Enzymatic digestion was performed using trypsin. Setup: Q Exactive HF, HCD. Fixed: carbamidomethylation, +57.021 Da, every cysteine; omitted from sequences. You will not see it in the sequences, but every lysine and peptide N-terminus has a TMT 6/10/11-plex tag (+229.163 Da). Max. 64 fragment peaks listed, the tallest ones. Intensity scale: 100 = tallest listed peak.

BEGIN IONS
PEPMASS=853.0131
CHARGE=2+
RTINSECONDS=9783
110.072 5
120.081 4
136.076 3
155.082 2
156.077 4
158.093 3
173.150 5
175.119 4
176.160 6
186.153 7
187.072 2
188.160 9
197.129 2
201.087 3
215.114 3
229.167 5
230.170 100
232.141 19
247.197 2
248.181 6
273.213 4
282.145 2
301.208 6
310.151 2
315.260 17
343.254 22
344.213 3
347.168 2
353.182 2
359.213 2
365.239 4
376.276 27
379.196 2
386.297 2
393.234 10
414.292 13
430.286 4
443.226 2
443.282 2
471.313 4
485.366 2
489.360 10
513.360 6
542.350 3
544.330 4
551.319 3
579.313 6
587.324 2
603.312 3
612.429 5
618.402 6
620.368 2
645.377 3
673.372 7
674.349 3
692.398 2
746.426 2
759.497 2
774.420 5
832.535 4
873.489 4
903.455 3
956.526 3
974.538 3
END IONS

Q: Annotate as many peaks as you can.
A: 230.170 cleaved tag | 315.260 a1 | 343.254 b1 | 376.276 y1 | 430.286 b2 | 489.360 y2 | 544.330 b3 | 618.402 y3 | 645.377 a4 | 673.372 b4 | 746.426 a5 | 774.420 b5 | 832.535 y5 | 873.489 b6 | 956.526 b7-H2O | 974.538 b7

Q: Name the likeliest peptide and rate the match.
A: LSNETVTIELK
ID confidence: 99%

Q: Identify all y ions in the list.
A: y1, y2, y3 and y5.

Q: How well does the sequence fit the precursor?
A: +2.4 ppm, based on a calculated m/z of 853.0110.